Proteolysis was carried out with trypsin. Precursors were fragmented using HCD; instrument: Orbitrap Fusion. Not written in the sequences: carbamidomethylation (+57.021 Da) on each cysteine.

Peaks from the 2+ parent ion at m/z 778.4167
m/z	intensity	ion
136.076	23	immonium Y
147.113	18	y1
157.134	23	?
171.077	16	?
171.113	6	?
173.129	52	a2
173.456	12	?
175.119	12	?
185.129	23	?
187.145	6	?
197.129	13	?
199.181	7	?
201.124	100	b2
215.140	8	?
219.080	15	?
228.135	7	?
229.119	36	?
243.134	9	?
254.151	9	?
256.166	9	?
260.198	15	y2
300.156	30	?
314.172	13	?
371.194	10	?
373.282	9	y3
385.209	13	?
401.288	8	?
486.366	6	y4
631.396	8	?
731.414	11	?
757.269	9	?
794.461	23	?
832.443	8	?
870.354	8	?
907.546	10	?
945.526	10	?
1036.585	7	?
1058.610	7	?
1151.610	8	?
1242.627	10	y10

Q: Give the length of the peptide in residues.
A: The peptide has 13 residues.

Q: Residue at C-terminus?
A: That is lysine (K).

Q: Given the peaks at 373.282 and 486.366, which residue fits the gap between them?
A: Gap 113.084: leucine or isoleucine (L/I), residue mass 113.084.

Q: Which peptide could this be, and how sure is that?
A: SLISDYEFDILLK
Reliability: 99%
Apparently also in the isolation window: ALEALILSGALDEIK [z=2] - 185.129: b2 | 314.172: b3 | 385.209: b4 | 832.443: y8 | 945.526: y9 | 1058.610: y10